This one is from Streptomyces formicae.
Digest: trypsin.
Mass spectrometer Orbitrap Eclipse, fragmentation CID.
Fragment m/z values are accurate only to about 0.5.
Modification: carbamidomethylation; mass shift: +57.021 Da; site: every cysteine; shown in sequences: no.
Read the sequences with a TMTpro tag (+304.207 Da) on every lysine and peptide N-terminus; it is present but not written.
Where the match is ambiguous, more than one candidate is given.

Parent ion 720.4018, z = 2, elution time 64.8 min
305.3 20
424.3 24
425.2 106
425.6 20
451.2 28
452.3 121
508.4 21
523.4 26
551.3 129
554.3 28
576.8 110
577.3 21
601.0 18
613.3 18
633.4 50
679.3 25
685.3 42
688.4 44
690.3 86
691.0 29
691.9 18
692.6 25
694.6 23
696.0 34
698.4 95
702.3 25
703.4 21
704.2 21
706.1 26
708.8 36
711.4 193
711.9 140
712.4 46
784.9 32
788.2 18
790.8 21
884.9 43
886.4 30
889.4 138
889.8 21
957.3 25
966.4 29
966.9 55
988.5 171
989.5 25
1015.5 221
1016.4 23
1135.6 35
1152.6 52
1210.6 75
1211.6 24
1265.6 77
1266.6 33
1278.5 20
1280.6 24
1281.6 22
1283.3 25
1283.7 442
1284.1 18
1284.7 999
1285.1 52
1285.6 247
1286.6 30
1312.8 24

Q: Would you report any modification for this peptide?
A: No.

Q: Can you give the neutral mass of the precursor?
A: Take the m/z, subtract 1.00728, multiply what remains by 2, and you get 1438.789 Da.

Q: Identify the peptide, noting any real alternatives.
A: FVTAYEHIR, 99%

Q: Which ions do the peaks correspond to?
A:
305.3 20 unknown
424.3 24 a1
425.2 106 y3
425.6 20 unknown
451.2 28 unknown
452.3 121 b1
508.4 21 unknown
523.4 26 a2
551.3 129 b2
554.3 28 y4
576.8 110 b7++
577.3 21 unknown
601.0 18 unknown
613.3 18 unknown
633.4 50 unknown
679.3 25 unknown
685.3 42 unknown
688.4 44 unknown
690.3 86 unknown
691.0 29 unknown
691.9 18 unknown
692.6 25 unknown
694.6 23 unknown
696.0 34 unknown
698.4 95 unknown
702.3 25 unknown
703.4 21 unknown
704.2 21 unknown
706.1 26 unknown
708.8 36 unknown
711.4 193 prec-H2O++
711.9 140 unknown
712.4 46 unknown
784.9 32 unknown
788.2 18 unknown
790.8 21 unknown
884.9 43 unknown
886.4 30 b5
889.4 138 y7
889.8 21 unknown
957.3 25 unknown
966.4 29 unknown
966.9 55 unknown
988.5 171 y8
989.5 25 y8 13C
1015.5 221 b6
1016.4 23 b6 13C
1135.6 35 unknown
1152.6 52 b7
1210.6 75 unknown
1211.6 24 unknown
1265.6 77 b8
1266.6 33 b8 13C
1278.5 20 unknown
1280.6 24 unknown
1281.6 22 unknown
1283.3 25 unknown
1283.7 442 unknown
1284.1 18 unknown
1284.7 999 unknown
1285.1 52 unknown
1285.6 247 unknown
1286.6 30 unknown
1312.8 24 unknown

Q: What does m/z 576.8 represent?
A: Peak m/z 576.8 -> b7++: the first 7 residues (FVTAYEH), charge 2+.

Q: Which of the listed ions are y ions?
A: y3, y4, y7 and y8.

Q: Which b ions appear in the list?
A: b1, b2, b5, b6, b7 and b8.